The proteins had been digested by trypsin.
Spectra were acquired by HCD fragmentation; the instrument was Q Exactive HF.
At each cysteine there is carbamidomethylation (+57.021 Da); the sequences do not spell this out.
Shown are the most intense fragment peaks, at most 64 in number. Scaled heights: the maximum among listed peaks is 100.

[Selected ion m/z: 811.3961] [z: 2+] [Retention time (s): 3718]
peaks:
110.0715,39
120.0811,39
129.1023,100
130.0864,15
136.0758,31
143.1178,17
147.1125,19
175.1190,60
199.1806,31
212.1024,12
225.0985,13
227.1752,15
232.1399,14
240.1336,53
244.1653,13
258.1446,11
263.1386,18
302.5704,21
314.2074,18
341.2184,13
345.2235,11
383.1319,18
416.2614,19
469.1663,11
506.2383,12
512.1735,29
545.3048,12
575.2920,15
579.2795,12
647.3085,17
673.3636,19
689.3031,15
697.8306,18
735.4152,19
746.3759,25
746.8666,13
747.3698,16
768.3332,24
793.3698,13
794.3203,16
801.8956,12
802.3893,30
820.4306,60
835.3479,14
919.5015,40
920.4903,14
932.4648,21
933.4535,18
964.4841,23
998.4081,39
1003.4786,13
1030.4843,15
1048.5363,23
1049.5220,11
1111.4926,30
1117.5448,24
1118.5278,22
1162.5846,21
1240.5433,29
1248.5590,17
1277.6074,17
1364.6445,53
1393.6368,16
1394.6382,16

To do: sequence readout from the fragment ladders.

Converting the precursor at m/z 811.3961 (2+) to neutral mass gives 1620.778 Da.

Take water plus a proton (19.018) as the start and read the y series from the C-terminus:
y1 175.1190: +156.1012 = R
y2 232.1399: +57.0209 = G
y3 345.2235: +113.0836 = L/I
y4 416.2614: +71.0379 = A
y5 545.3048: +129.0434 = E
y6 673.3636: +128.0588 = Q
y7 820.4306: +147.0670 = F
y8 919.5015: +99.0709 = V
y9 1048.5363: +129.0348 = E
y10 1162.5846: +114.0483 = N
y11 1277.6074: +115.0228 = D
y12 1364.6445: +87.0371 = S
From: last y ion; to: whole peptide (MH+); difference: 257.14 = a gap (could be E + K, or R + T, in either order)

Reading, N- to C-terminus: <257.14>SDNEVFQEALGR (unresolved stretches are given as masses). I and L are not distinguished.

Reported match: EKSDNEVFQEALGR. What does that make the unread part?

257.14 = EK (calculated 257.138)
The peptide's calculated mass is 1620.774 Da.

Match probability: 0.99
Fragment assignments: immonium F (120.0811), y1 (175.1190), y2 (232.1399), b2-H2O (240.1336), b2 (258.1446), y3 (345.2235), y4 (416.2614), y5 (545.3048), y6 (673.3636), y13++ (746.8666), y13++ iso1 (747.3698), precursor-H2O++ (802.3893), y7 (820.4306), y8 (919.5015), y9 (1048.5363), y10 (1162.5846), y11 (1277.6074), y12 (1364.6445)